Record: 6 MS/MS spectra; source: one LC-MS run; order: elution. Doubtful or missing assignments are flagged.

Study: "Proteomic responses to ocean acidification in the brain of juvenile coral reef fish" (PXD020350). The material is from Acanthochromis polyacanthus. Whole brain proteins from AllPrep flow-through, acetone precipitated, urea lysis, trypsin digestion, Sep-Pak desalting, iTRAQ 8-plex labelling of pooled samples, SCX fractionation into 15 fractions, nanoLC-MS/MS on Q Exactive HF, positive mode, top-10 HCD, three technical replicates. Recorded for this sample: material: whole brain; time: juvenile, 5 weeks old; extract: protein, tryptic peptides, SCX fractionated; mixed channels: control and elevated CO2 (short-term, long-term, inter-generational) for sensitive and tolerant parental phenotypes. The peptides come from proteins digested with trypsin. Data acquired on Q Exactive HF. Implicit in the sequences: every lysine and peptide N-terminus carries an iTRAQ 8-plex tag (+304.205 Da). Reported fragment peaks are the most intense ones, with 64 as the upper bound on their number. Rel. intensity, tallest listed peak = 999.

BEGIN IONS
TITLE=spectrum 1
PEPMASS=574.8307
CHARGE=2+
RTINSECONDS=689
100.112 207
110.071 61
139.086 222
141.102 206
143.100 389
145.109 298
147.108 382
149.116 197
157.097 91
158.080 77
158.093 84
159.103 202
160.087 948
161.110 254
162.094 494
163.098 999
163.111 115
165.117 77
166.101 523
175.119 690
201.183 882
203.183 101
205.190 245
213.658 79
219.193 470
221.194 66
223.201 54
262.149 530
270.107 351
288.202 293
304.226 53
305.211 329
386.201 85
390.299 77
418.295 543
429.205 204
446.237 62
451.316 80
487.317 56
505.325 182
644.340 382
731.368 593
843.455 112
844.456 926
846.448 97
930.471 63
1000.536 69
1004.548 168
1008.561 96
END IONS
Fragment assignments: 158.093 y1-NH3, 175.119 y1, 262.149 y2, 305.211 whole tag, 390.299 a1, 418.295 b1, 429.205 y4-NH3, 446.237 y4, 487.317 b2-H2O, 505.325 b2, 644.340 y6, 731.368 y7
Peptide matches:
* LSPTPSSR (moderate, 80%)
* another sequence or form (very low, 20%)
Observed mass: 1147.647 Da

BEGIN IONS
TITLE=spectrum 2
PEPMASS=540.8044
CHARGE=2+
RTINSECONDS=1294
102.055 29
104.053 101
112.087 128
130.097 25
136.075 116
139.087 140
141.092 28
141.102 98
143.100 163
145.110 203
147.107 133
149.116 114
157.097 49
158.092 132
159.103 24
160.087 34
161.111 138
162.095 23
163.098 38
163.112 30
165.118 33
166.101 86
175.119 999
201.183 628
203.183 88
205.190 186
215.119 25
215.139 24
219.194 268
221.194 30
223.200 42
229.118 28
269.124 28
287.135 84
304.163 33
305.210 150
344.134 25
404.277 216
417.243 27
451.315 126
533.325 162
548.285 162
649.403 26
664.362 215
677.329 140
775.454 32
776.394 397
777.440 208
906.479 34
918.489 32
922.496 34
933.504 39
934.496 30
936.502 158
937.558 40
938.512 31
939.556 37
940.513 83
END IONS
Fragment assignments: no assignments
Peptide matches: no reliable match
Observed mass: 1079.594 Da

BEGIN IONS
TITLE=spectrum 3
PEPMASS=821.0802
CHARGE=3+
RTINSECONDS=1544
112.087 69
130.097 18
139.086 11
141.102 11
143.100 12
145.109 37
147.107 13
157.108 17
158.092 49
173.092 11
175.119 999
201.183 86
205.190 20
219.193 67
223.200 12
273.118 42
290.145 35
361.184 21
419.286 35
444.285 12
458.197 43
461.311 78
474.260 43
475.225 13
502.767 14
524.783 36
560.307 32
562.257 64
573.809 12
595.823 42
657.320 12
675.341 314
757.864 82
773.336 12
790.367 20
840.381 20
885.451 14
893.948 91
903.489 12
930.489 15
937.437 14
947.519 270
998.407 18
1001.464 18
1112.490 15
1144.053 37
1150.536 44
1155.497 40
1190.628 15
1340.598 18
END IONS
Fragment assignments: no assignments
Peptide matches: unidentified
Observed mass: 2460.219 Da

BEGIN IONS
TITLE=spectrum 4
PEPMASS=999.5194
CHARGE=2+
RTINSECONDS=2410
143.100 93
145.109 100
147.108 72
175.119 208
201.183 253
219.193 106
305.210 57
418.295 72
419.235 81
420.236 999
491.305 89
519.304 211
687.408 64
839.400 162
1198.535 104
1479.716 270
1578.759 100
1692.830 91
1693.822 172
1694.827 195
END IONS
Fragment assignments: 175.119 y1, 305.210 whole tag, 420.236 b1, 491.305 a2, 519.304 b2, 839.400 y6, 1198.535 y9, 1479.716 y12
Peptide matches:
* DVPALPFDTTFWER (high, 90%)
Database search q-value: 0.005; Observed mass: 1997.024 Da

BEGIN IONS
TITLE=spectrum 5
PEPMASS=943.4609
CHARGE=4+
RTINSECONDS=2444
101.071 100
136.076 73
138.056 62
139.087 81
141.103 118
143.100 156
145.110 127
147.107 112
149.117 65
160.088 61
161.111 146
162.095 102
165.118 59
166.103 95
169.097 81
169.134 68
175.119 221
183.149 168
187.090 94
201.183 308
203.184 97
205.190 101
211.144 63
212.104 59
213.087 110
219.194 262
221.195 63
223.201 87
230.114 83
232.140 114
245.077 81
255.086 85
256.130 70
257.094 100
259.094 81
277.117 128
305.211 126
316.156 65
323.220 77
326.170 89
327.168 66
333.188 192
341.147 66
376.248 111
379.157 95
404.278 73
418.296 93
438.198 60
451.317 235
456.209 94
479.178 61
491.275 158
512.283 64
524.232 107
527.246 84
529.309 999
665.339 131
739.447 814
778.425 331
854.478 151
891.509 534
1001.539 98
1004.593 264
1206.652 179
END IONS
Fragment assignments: no assignments
Peptide matches: unidentified
Observed mass: 3769.814 Da

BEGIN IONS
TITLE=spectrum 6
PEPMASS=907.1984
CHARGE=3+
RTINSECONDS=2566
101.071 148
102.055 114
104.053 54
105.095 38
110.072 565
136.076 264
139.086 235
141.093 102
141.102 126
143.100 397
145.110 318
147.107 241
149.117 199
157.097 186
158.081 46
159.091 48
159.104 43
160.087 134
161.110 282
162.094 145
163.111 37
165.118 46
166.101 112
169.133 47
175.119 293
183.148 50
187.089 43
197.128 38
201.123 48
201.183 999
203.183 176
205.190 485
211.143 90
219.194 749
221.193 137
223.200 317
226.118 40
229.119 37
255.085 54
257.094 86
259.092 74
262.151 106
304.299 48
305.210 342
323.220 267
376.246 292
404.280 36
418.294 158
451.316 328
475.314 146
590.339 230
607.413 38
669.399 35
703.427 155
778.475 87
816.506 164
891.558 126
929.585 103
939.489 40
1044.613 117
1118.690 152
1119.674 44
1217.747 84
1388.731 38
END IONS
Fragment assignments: no assignments
Peptide matches: unidentified
Observed mass: 2718.573 Da